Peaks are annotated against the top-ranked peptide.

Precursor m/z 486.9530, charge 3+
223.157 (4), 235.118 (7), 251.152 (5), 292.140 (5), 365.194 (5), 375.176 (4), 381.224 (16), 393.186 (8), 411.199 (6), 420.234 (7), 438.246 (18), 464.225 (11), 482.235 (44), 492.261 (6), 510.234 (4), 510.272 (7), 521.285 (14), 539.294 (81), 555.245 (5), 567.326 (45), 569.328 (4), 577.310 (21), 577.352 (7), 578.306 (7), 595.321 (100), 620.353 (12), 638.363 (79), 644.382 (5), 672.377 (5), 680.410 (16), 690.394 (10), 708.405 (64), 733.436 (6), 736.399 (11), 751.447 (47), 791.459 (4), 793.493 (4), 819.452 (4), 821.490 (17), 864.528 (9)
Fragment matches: 223.157 -> a2, 235.118 -> int(PH), 251.152 -> b2, 292.140 -> int(GPH), 381.224 -> y3, 393.186 -> int(TGPH), 420.234 -> y4-H2O, 438.246 -> y4, 464.225 -> b5-H2O, 482.235 -> b5, 521.285 -> y5-H2O, 539.294 -> y5, 567.326 -> a6, 577.310 -> b6-H2O, 595.321 -> b6, 620.353 -> y6-H2O, 638.363 -> y6, 680.410 -> a7, 690.394 -> b7-H2O, 708.405 -> b7, 733.436 -> y7-H2O, 751.447 -> y7, 793.493 -> a8, 821.490 -> b8, 864.528 -> y8
Assignment: HLSSGLLLVTGPHK
Confidence: high
Mods: none
Molecular formula: C66H111N19O18
Calculated mass: 1457.8354 Da
Precursor mass error: +1.2 ppm
Explained intensity: 88%
Bond coverage: 8 of 13
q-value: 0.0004
Measured neutral mass: 1457.837 Da
Stretches of unproven order: H1-L2, S3-G5, P12-K14

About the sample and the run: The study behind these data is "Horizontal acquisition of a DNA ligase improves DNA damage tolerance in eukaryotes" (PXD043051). Sample source (organism): Adineta vaga. Sample details: material: whole animal soluble protein extract. The digestion used trypsin. Spectra from timsTOF Pro.